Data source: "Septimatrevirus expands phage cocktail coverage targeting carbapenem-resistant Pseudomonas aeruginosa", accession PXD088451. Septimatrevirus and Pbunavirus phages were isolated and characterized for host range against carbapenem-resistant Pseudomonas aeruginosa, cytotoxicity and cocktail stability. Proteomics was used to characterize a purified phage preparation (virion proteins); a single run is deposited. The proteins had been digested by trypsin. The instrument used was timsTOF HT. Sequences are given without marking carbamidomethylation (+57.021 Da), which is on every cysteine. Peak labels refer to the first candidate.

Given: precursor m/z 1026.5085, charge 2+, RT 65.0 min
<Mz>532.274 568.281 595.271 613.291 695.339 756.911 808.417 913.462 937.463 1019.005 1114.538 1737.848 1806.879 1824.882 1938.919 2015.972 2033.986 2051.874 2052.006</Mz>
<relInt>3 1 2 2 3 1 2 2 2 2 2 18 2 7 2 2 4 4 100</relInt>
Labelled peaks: 532.274 y4; 695.339 y5 +Y; 808.417 y6 +I; 1737.848 y16; 1824.882 y17 +S; 1938.919 y18 +N; 613.291 b7; 937.463 b10 +PVQ; 1806.879 y17-H2O; 2052.006 p
Top hit: INSPGGSPVQSGYIYDEIR (prob. 0.90)
Modified residues: none
Formula: C90H138N24O31
Calculated mass: 2050.9960 Da
Precursor mass error: +3.1 ppm
Explained intensity: 88%
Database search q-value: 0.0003
Order not shown by the fragments: P4-S7, P8-Q10, S11-Y13, D16-R19